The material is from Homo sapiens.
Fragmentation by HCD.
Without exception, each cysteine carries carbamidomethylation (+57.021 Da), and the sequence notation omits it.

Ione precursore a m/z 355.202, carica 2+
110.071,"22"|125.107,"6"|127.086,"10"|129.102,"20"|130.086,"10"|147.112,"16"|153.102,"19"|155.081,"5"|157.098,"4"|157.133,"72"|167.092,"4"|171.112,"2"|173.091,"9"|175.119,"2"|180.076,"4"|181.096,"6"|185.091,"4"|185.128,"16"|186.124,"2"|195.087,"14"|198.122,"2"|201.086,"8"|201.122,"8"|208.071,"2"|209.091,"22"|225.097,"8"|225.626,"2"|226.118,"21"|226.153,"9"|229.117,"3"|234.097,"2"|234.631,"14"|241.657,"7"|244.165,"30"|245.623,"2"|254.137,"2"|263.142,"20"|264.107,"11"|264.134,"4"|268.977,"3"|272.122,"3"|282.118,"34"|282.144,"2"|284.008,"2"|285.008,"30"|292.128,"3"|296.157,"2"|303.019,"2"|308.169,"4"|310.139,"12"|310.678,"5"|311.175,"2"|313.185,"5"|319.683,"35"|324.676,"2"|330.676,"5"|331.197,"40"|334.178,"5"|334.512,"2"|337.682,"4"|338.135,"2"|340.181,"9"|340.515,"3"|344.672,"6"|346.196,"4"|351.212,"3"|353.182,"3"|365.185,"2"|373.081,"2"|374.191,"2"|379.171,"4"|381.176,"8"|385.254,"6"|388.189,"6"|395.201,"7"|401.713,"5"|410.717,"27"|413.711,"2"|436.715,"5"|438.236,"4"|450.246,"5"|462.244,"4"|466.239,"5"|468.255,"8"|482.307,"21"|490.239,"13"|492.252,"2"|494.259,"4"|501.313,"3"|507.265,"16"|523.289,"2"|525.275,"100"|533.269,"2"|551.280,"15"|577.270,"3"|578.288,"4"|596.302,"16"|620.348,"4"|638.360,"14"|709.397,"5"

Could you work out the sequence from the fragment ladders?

The precursor ion (m/z 355.202, charge 2+) has a neutral mass of 708.389 Da.

y series from the C-terminal end, starting value H2O + H+ (19.018):
y1 147.112: +128.094 = K
y2 244.165: +97.053 = P
y3 331.197: +87.032 = S
y4 468.255: +137.058 = H
y5 525.275: +57.020 = G
y6 638.360: +113.085 = L/I
What is left from the last y ion to MH+: 71.04 = A

The b ions, taken from the N-terminus, build up from a proton (1.007):
b2 185.128: +184.121 = a gap (could be A + L/I, in either order)
b ion 466.239: +281.111 = an unresolved gap
Last b ion to MH+ minus water: 225.15 = a gap (could be K + P, in either order)

The spectrum matches ALGHSPK, whose calculated mass is 708.392 Da. The steps do not tell L from I, so the letters chosen there are not shown by the ladders.

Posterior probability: 0.99
Assignments: 147.11 [y1], 244.17 [y2], 331.20 [y3], 468.26 [y4], 234.63 [y4++], 525.28 [y5], 263.14 [y5++], 638.36 [y6], 319.68 [y6++], 185.13 [b2], 466.24 [b5], 129.10 [y1-H2O], 130.09 [y1-NH3], 226.15 [y2-H2O], 313.19 [y3-H2O], 450.25 [y4-H2O], 225.63 [y4-H2O++], 226.12 [y4-NH3++], 507.27 [y5-H2O], 254.14 [y5-H2O++], 620.35 [y6-H2O], 310.68 [y6-H2O++], 157.13 [a2], 346.20 [precursor-H2O++], 709.40 [precursor], 157.10 [int SP-CO], 167.09 [int GH-CO], 171.11 [int LG], 185.09 [int SP], 195.09 [int GH], 225.10 [int HS], 264.11 [int GHS-H2O], 282.12 [int GHS], 308.17 [int LGH], 379.17 [int GHSP], 395.20 [int LGHS], 110.07 [immonium H]